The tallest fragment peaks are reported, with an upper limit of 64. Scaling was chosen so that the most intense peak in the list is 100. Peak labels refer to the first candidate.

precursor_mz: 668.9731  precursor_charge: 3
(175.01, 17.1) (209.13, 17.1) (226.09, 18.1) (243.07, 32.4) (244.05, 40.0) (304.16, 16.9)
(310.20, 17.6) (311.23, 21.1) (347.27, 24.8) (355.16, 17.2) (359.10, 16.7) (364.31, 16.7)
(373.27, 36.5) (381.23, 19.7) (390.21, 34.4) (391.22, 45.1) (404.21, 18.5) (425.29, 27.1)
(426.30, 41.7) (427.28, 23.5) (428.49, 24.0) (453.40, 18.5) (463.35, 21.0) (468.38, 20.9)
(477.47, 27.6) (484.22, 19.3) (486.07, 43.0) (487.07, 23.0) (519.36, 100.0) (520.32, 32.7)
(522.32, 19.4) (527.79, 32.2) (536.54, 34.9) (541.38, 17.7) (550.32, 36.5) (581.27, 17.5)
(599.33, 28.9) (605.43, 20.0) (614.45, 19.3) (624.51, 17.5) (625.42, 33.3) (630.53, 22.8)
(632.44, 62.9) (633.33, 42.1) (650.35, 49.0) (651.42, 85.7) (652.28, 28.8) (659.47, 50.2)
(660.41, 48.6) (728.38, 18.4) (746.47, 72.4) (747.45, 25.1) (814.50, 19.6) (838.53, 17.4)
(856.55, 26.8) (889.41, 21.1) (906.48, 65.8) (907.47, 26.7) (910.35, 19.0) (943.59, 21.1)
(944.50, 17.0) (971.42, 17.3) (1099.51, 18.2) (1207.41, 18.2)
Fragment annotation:
347.27	y3 or b3
484.22	b4
486.07	b8 2+
519.36	y5
520.32	y5 13C
541.38	b9-H2O 2+
550.32	b9 2+
599.33	b5
630.53	b10 2+ or y11-H2O 2+
632.44	y6
728.38	b6
746.47	y7
747.45	y7 13C
838.53	b7-H2O
856.55	b7 or y15-H2O 2+
906.48	y8
907.47	y8 13C
1099.51	b9
Leading candidate: FKAHDEQNEC[+57.0215]NIGDTVK
Assignment confidence: very high
Formula: C83H129N25O31S | Theoretical neutral mass: 2003.9007 Da | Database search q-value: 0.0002 | Measured neutral mass: 2003.897 Da | Stretches of unproven order: F1-H4, Q7-N8, G13-K17

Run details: Pooled cell aggregates bead-beaten, 30 kDa filter washed, FASP with DTT/iodoacetamide and trypsin; nanoLC C18 30 min gradient, Orbitrap Fusion Lumos positive ESI data-dependent acquisition, label-free. The proteins underwent trypsin digestion. For these measurements the instrument was Orbitrap Fusion Lumos and fragmentation was done by HCD. The fragment scans are low resolution (about ±0.5 m/z).